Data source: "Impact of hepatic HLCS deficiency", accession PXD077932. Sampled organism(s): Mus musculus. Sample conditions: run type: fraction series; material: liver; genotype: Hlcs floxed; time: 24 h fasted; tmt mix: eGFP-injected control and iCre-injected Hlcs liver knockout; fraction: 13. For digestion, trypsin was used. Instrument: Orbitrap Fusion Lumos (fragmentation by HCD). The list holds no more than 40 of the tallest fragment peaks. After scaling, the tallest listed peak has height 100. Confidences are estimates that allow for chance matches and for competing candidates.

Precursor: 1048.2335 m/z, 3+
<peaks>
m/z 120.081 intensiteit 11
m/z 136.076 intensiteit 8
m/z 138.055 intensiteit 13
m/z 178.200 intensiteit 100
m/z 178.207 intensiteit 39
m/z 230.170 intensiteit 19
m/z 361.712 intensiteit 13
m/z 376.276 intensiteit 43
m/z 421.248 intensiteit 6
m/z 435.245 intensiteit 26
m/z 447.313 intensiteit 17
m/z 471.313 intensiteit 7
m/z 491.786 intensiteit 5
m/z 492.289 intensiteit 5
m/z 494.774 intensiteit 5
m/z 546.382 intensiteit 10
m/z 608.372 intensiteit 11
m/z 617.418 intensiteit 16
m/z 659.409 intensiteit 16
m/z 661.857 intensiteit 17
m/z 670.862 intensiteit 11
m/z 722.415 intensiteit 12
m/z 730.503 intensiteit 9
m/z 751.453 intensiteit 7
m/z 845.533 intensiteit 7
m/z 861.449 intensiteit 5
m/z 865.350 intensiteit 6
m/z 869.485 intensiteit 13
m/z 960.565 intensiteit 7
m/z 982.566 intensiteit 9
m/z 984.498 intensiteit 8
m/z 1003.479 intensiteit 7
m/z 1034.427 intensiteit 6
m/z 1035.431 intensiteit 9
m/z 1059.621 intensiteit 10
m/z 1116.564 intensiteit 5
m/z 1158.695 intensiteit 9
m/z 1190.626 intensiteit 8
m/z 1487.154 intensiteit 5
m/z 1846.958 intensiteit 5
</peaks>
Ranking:
  [TMT6plex]-QIHNFISTSTFSQYTVVDDIAVAK[TMT6plex]: 0.99
Mods: a TMT 6/10/11-plex tag on the N-terminus and a TMT 6/10/11-plex tag on K24
Monoisotopic mass: 3141.6752 Da
Precursor error: +1.1 ppm
Intensity explained: 53%
Cleavages seen: 14 of 23
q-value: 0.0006
Stretches of unproven order: Q1-I2, S7-T15
Assigned peaks: 120.081 is Imm-F | 136.076 is Imm-Y | 230.170 is whole tag | 361.712 is b4++ | 376.276 is y1 | 435.245 is b5++ | 447.313 is y2 | 471.313 is b2 | 491.786 is b6++ | 492.289 is b6++ isotope | 546.382 is y3 | 608.372 is b3 | 617.418 is y4 | 670.862 is b10-H2O++ | 722.415 is b4 | 730.503 is y5 | 845.533 is y6 | 869.485 is b5 | 960.565 is y7 | 982.566 is b6 | 984.498 is b15-NH3++ | 1059.621 is y8 | 1158.695 is y9